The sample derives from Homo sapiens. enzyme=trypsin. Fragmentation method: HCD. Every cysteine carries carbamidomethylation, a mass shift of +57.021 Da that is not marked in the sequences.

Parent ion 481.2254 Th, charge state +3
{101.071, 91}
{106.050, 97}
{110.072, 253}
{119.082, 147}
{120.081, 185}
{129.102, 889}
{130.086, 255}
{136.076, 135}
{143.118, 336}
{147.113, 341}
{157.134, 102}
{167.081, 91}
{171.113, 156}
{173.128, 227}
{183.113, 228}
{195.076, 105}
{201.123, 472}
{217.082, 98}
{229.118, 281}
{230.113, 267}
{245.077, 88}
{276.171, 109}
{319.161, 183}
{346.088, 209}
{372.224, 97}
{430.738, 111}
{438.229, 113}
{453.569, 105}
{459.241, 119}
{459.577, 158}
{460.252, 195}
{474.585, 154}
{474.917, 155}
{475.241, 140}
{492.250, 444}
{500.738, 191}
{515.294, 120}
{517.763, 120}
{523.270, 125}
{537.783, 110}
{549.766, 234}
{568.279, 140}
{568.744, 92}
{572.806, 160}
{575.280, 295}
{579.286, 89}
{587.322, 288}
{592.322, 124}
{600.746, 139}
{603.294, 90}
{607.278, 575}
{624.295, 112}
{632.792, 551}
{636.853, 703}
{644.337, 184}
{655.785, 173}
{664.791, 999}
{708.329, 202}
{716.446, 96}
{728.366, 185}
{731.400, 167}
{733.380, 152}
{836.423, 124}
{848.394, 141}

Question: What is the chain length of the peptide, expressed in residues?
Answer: The peptide has 11 residues.

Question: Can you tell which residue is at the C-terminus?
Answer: Lysine [K].

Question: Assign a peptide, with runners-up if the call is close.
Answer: LDDDFKEM[Oxidation]ERK (prob. 99%)

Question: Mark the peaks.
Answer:
147.11	y1 +K
579.29	y4 +M[Oxidation]ER
708.33	y5 +E
836.42	y6 +K
492.25	y7²⁺ +F
549.77	y8²⁺ +D
607.28	y9²⁺ +D
664.79	y10²⁺ +D
229.12	b2 +LD
129.10	y1-H2O
130.09	y1-NH3
515.29	y4-CH4SO
644.34	y5-CH4SO
460.25	y7-CH4SO²⁺
517.76	y8-CH4SO²⁺
575.28	y9-CH4SO²⁺
632.79	y10-CH4SO²⁺
655.79	y10-H2O²⁺
201.12	a2
346.09	int. DDD
120.08	F immonium

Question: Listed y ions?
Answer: y1, y4, y5, y6, y7, y8, y9 and y10.